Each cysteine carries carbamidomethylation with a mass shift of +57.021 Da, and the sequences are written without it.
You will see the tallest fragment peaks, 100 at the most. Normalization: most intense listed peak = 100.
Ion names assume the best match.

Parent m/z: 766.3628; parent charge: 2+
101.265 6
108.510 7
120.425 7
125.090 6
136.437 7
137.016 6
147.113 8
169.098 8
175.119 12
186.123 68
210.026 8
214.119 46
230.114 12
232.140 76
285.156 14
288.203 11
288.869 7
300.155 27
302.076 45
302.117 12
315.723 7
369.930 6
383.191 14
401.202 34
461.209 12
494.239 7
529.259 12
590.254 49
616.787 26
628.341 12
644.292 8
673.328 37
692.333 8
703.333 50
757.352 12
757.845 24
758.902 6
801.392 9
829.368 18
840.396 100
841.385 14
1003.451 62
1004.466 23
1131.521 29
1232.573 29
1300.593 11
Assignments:
- y7, 840.396
- y2, 232.140
- y8, 1003.451
- y6, 703.333
- y5, 590.254
- y11 2+, 673.328
- b4, 401.202
- y9, 1131.521
- y10, 1232.573
- b3, 300.155
- y10 2+, 616.787
- precursor-NH3 2+, 757.845
- b4-H2O, 383.191
- y1, 175.119
- y4, 461.209
- int TQ, 230.114
- precursor-H2O 2+, 757.352
- b5, 529.259
- b11, 1300.593
- b6, 692.333
- int HIEN, 494.239
Assignment: ADITQYHIENDGR
Chance of being right: 99%
Mods: none | Elemental formula: C64H98N20O24 | Precursor error: +3.1 ppm | Bond coverage: 10 of 12 | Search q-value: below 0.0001

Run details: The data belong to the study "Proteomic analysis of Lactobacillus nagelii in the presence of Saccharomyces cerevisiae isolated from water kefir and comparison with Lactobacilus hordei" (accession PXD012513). Sample details: organism: Liquorilactobacillus hordei; strain: TMW 1.1822; material: whole culture cells; treatment: none (single culture); time: 10 hour; medium: water kefir medium. The digestion used trypsin. Data were collected with HCD fragmentation on Q Exactive HF.